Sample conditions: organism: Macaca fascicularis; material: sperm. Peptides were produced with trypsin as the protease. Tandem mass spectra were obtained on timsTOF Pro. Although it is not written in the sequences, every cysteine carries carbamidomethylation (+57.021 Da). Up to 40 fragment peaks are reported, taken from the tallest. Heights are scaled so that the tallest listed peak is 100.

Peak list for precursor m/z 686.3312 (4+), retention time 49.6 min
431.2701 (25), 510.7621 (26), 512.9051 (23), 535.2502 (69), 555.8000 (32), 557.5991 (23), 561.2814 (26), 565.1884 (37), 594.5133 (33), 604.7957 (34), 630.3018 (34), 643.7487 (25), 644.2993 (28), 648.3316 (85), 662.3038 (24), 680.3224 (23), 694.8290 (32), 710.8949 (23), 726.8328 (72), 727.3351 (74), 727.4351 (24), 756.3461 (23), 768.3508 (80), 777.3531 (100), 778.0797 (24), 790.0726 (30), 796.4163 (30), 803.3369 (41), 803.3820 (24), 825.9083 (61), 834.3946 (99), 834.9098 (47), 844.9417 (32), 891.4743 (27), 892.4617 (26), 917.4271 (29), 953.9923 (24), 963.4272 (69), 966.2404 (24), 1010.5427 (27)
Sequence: KPFPINHGETSDETLLEDAIEVCK
Confidence in the match: 90%
Alternatives: none in contention
Mods: only the fixed ones | Molecular formula: C119H188N30O42S | Error: -9.5 ppm | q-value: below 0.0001 | Measured neutral mass: 2741.296 Da | Stretches of unproven order: K1-G8, D18-A19, E21-K24
Fragment assignments: 510.7621 b9++ | 535.2502 y4+ | 561.2814 b10++ | 604.7957 b11++ | 648.3316 y5+ | 662.3038 b12++ | 726.8328 b13++ | 727.3351 b13++ 13C | 768.3508 b14-H2O++ | 777.3531 b14++ | 834.3946 y7+ | 891.4743 b8+ | 917.4271 y16-H2O++ | 963.4272 y8+